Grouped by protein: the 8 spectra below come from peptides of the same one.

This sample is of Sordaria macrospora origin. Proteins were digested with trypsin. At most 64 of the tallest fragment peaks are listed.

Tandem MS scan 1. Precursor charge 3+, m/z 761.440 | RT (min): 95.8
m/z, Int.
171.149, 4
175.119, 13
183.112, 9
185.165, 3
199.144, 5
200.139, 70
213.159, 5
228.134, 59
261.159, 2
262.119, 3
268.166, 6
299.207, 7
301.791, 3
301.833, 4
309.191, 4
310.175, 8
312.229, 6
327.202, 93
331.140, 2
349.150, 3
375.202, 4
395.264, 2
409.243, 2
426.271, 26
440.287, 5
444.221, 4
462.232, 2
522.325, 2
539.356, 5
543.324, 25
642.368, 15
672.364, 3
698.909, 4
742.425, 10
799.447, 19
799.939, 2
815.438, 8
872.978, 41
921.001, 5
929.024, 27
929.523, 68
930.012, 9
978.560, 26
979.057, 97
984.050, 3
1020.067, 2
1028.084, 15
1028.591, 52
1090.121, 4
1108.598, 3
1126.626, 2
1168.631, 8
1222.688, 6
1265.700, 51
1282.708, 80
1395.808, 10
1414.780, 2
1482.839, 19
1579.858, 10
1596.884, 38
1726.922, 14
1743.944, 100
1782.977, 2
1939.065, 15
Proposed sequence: NLVVLFNSLPPFIREPTGLR 99%
Fragment assignments:
m/z 171.149: internal VV-CO
m/z 175.119: y1
m/z 185.165: internal LV-CO
m/z 199.144: internal VV
m/z 200.139: a2
m/z 213.159: internal LV
m/z 228.134: b2
m/z 261.159: internal LF
m/z 262.119: internal FN
m/z 299.207: a3
m/z 309.191: b3-H2O
m/z 310.175: b3-NH3
m/z 312.229: internal LVV
m/z 327.202: b3
m/z 331.140: internal FNS-H2O
m/z 349.150: internal FNS
m/z 375.202: internal LFN
m/z 409.243: b4-NH3
m/z 426.271: b4
m/z 462.232: internal LFNS
m/z 522.325: b5-NH3
m/z 539.356: b5
m/z 543.324: y5
m/z 672.364: y6
m/z 929.024: y16²⁺
m/z 978.560: y17²⁺
m/z 1028.084: y18²⁺
m/z 1168.631: y10-NH3
m/z 1265.700: y11-NH3
m/z 1282.708: y11
m/z 1395.808: y12
m/z 1482.839: y13
m/z 1579.858: y14-NH3
m/z 1596.884: y14
m/z 1726.922: y15-NH3
m/z 1743.944: y15
m/z 1939.065: y17-NH3

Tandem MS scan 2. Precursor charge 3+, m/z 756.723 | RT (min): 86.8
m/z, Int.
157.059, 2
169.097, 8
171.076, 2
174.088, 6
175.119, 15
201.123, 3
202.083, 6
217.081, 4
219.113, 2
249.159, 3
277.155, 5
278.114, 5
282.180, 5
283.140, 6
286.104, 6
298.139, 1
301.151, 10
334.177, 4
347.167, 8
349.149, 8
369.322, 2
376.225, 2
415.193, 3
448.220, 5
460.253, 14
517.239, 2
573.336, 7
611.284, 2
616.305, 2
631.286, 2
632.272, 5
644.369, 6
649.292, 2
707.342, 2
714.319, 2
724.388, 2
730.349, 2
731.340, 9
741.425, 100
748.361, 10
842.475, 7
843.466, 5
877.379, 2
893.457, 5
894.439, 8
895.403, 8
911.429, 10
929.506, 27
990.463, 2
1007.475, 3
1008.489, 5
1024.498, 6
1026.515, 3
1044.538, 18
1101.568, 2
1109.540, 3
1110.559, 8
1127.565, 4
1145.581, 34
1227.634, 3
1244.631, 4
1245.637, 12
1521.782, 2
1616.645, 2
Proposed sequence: NSVNYAVYLVTDSTPAILGDR 99%
Fragment assignments:
m/z 169.097: internal PA
m/z 174.088: y3²⁺
m/z 175.119: y1
m/z 201.123: internal VT
m/z 202.083: b2
m/z 217.081: internal TD
m/z 249.159: internal YL-CO
m/z 277.155: internal YL
m/z 278.114: internal NY
m/z 282.180: internal PAI
m/z 283.140: b3-H2O
m/z 301.151: b3
m/z 334.177: internal YAV
m/z 347.167: y3
m/z 349.149: internal NYA
m/z 376.225: internal VYL
m/z 415.193: b4
m/z 448.220: internal VNYA
m/z 460.253: y4
m/z 573.336: y5
m/z 631.286: b6-H2O
m/z 632.272: b6-NH3
m/z 644.369: y6
m/z 649.292: b6
m/z 730.349: b7-H2O
m/z 731.340: b7-NH3
m/z 741.425: y7
m/z 748.361: b7
m/z 842.475: y8
m/z 911.429: b8
m/z 929.506: y9
m/z 1007.475: b9-NH3
m/z 1024.498: b9
m/z 1026.515: y10-H2O
m/z 1044.538: y10
m/z 1127.565: y11-H2O
m/z 1145.581: y11
m/z 1227.634: y12-NH3

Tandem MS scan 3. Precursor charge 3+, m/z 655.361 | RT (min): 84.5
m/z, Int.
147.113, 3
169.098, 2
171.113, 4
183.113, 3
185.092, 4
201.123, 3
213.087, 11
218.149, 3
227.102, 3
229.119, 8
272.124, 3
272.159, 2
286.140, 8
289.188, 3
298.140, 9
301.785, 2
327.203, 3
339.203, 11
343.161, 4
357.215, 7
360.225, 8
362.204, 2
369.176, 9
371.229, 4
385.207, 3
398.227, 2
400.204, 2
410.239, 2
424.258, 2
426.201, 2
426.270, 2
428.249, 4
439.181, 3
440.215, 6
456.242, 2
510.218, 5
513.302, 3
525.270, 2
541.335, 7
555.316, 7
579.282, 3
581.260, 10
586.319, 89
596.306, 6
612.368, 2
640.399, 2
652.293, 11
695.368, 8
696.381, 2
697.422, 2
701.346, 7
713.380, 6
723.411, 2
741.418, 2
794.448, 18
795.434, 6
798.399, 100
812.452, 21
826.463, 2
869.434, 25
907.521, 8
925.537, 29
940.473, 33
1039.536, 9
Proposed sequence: LDGVAVVSALVAAPDPEAAAK 99%
Fragment assignments:
m/z 147.113: y1
m/z 169.098: internal AP
m/z 171.113: internal VA
m/z 185.092: internal PD-CO
m/z 201.123: a2
m/z 213.087: internal PD
m/z 218.149: y2
m/z 227.102: internal PE
m/z 229.119: b2
m/z 272.124: internal DGV
m/z 272.159: y3-NH3
m/z 286.140: b3
m/z 289.188: y3
m/z 298.140: internal PEA
m/z 327.203: internal GVAV
m/z 339.203: internal VAAP
m/z 343.161: internal DGVA
m/z 357.215: a4
m/z 360.225: y4
m/z 369.176: internal PEAA
m/z 371.229: internal VSAL
m/z 385.207: b4
m/z 428.249: a5
m/z 439.181: internal PDPE
m/z 440.215: internal PEAAA
m/z 456.242: b5
m/z 510.218: internal PDPEA
m/z 555.316: b6
m/z 581.260: internal PDPEAA
m/z 586.319: y6
m/z 696.381: y15-H2O²⁺
m/z 701.346: y7
m/z 723.411: b8-H2O
m/z 741.418: b8
m/z 794.448: b9-H2O
m/z 798.399: y8
m/z 812.452: b9
m/z 869.434: y9
m/z 907.521: b10-H2O
m/z 925.537: b10
m/z 940.473: y10
m/z 1039.536: y11

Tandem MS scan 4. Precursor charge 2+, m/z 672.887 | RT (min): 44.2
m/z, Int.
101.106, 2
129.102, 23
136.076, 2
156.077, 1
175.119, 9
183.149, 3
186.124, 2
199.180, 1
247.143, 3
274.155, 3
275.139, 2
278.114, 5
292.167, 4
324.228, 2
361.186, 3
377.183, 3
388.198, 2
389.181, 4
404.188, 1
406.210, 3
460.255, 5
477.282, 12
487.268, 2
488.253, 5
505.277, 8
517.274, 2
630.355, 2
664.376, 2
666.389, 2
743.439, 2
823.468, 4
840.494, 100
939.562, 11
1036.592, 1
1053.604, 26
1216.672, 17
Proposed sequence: KYNVPLLINDR 99%
Fragment assignments:
m/z 101.106: a1
m/z 136.076: imm(Y)
m/z 175.119: y1
m/z 274.155: b2-H2O
m/z 275.139: b2-NH3
m/z 278.114: internal YN
m/z 292.167: b2
m/z 324.228: internal PLL
m/z 377.183: internal YNV
m/z 388.198: b3-H2O
m/z 389.181: b3-NH3
m/z 404.188: y3
m/z 406.210: b3
m/z 477.282: a4
m/z 487.268: b4-H2O
m/z 488.253: b4-NH3
m/z 505.277: b4
m/z 517.274: y4
m/z 630.355: y5
m/z 664.376: p-NH3²⁺
m/z 743.439: y6
m/z 823.468: y7-NH3
m/z 840.494: y7
m/z 939.562: y8
m/z 1053.604: y9
m/z 1216.672: y10

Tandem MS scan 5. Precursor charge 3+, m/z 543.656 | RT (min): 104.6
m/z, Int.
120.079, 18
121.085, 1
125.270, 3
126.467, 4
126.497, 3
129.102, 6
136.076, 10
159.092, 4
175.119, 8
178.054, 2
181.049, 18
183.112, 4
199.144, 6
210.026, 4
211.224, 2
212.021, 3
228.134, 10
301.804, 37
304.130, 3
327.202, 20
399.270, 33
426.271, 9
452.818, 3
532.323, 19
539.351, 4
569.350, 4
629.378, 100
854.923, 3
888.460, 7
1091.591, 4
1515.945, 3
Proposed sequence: NLVVLFNSLPPFIR 99%
Fragment assignments:
m/z 120.079: imm(F)
m/z 175.119: y1
m/z 199.144: internal VV
m/z 228.134: b2
m/z 327.202: b3
m/z 426.271: b4
m/z 532.323: y4
m/z 539.351: b5
m/z 629.378: y5

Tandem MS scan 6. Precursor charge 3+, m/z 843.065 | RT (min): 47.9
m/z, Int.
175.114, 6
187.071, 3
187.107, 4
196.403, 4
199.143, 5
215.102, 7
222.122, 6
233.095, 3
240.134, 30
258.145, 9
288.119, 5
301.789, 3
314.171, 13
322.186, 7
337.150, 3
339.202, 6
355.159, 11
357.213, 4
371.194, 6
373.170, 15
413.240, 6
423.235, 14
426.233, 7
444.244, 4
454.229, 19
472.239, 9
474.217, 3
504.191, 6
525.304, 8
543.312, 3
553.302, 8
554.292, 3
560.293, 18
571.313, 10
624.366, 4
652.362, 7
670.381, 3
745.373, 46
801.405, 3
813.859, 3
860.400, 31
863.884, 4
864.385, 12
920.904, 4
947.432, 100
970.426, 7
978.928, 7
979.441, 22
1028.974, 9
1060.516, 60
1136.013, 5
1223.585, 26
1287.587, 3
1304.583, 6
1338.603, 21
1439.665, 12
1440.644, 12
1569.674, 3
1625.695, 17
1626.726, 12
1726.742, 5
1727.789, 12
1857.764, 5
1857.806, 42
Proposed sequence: EKDVVVMTGETDYLSDGQHTFR 99%
Fragment assignments:
m/z 187.071: internal GE
m/z 187.107: internal DV-CO
m/z 199.143: internal VV
m/z 215.102: internal DV
m/z 233.095: internal MT
m/z 240.134: b2-H2O
m/z 258.145: b2
m/z 288.119: internal TGE
m/z 314.171: internal DVV
m/z 322.186: y2
m/z 355.159: b3-H2O
m/z 373.170: b3
m/z 413.240: internal DVVV
m/z 423.235: y3
m/z 444.244: a4
m/z 454.229: b4-H2O
m/z 472.239: b4
m/z 474.217: y8²⁺
m/z 543.312: a5
m/z 553.302: b5-H2O
m/z 560.293: y4
m/z 571.313: b5
m/z 652.362: b6-H2O
m/z 670.381: b6
m/z 745.373: y6
m/z 860.400: y7
m/z 863.884: y15²⁺
m/z 947.432: y8
m/z 970.426: y17-NH3²⁺
m/z 1060.516: y9
m/z 1223.585: y10
m/z 1287.587: b12-NH3
m/z 1338.603: y11
m/z 1439.665: y12
m/z 1857.806: y16

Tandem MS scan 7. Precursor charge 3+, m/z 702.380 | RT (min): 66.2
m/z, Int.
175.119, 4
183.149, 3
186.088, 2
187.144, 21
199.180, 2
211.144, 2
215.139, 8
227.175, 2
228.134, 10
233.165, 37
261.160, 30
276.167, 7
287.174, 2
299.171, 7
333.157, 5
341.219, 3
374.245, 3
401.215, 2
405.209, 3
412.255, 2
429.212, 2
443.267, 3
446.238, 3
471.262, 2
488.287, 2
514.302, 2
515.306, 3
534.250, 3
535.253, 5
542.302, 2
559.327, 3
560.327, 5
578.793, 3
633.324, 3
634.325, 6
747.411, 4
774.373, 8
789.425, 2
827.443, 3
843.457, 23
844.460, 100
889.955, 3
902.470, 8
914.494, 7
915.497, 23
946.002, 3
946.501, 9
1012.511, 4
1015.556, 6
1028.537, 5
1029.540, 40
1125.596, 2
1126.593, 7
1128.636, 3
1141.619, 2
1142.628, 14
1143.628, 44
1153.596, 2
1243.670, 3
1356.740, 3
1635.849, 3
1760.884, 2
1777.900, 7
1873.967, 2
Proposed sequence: TILSNGYLDIIKGNEGEIR 99%
Fragment assignments:
m/z 175.119: y1
m/z 187.144: a2
m/z 215.139: b2
m/z 429.212: internal KGNE
m/z 774.373: y7
m/z 844.460: b8-H2O
m/z 902.470: y8
m/z 946.002: y17²⁺
m/z 1015.556: y9
m/z 1128.636: y10
m/z 1243.670: y11
m/z 1356.740: y12
m/z 1760.884: y16-NH3
m/z 1777.900: y16
m/z 1873.967: y17-NH3
Looks chimeric with: FLLNAPIVEETR, 2+, precursor 701.39. Ions: b2 261.160, y2 276.167, b3 374.245, y3 405.209, b4 488.287, y4 534.250, b5 559.327, y5 633.324, y7 843.457, y8 914.494, y9 1028.537, y10 1141.619

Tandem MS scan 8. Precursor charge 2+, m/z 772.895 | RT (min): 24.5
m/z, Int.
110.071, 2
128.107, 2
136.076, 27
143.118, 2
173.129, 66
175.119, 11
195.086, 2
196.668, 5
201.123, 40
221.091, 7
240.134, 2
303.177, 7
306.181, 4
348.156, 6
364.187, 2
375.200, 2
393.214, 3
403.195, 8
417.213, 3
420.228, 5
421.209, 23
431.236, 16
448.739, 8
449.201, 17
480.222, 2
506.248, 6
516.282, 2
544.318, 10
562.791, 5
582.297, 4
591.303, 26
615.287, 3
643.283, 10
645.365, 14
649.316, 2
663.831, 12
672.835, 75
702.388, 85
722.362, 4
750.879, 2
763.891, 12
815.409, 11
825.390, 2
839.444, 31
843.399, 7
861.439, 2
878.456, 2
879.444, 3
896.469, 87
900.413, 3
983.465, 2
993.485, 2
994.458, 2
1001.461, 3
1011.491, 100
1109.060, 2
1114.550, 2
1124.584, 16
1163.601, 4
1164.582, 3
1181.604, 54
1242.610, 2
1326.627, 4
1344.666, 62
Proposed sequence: TVYGIDGHGTIQQR 99%
Fragment assignments:
m/z 110.071: imm(H)
m/z 136.076: imm(Y)
m/z 173.129: a2
m/z 175.119: y1
m/z 195.086: internal GH
m/z 201.123: b2
m/z 221.091: internal YG
m/z 303.177: y2
m/z 364.187: b3
m/z 393.214: a4
m/z 403.195: b4-H2O
m/z 420.228: y7²⁺
m/z 421.209: b4
m/z 431.236: y3
m/z 448.739: y8²⁺
m/z 449.201: internal YGID
m/z 506.248: y9²⁺
m/z 516.282: b5-H2O
m/z 544.318: y4
m/z 562.791: y10²⁺
m/z 582.297: y11-H2O²⁺
m/z 591.303: y11²⁺
m/z 645.365: y5
m/z 649.316: b6
m/z 663.831: y12-H2O²⁺
m/z 672.835: y12²⁺
m/z 702.388: y6
m/z 722.362: y13²⁺
m/z 763.891: p-H2O²⁺
m/z 825.390: b8-H2O
m/z 839.444: y7
m/z 843.399: b8
m/z 878.456: y8-H2O
m/z 879.444: y8-NH3
m/z 896.469: y8
m/z 900.413: b9
m/z 983.465: b10-H2O
m/z 993.485: y9-H2O
m/z 994.458: y9-NH3
m/z 1001.461: b10
m/z 1011.491: y9
m/z 1114.550: b11
m/z 1124.584: y10
m/z 1163.601: y11-H2O
m/z 1164.582: y11-NH3
m/z 1181.604: y11
m/z 1242.610: b12
m/z 1344.666: y12

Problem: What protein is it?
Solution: Thiamine phosphate synthase/TenI domain-containing protein (SMACR_02265, A0A8S8ZJF8).

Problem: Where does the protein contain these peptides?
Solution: NSVNYAVYLVTDSTPAILGDR (4-24), KYNVPLLINDR (66-76), LDGVAVVSALVAAPDPEAAAK (196-216), NLVVLFNSLPPFIR (217-230), NLVVLFNSLPPFIREPTGLR (217-236), TILSNGYLDIIKGNEGEIR (351-369), TVYGIDGHGTIQQR (370-383), EKDVVVMTGETDYLSDGQHTFR (407-428).

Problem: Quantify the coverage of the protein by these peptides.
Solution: 128/523 residues (24%).